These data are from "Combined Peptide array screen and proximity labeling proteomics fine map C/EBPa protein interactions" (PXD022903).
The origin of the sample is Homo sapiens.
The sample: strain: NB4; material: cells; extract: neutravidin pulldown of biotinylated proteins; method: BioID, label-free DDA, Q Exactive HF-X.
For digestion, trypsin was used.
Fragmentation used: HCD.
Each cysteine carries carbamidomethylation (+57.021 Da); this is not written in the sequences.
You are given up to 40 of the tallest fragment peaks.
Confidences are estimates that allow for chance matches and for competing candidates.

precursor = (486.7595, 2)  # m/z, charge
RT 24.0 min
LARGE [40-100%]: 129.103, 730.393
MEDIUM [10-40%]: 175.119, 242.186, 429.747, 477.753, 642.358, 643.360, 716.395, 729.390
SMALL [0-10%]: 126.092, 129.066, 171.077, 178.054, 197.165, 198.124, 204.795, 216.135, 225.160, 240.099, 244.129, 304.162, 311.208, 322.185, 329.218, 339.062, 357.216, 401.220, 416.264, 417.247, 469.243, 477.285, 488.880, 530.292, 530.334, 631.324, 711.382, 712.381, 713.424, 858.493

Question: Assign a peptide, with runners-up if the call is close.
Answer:
1) QQGELLER (99%)

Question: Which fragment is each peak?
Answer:
y1 175.119
y2 304.162
y3 417.247
y4 530.334
y6 716.395
b2-17 240.099
p-18^2+ 477.753

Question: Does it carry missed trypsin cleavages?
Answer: Zero missed sites.

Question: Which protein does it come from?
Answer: Zinc finger E-box-binding homeobox 1 (ZEB1, P37275), residues 742 to 749.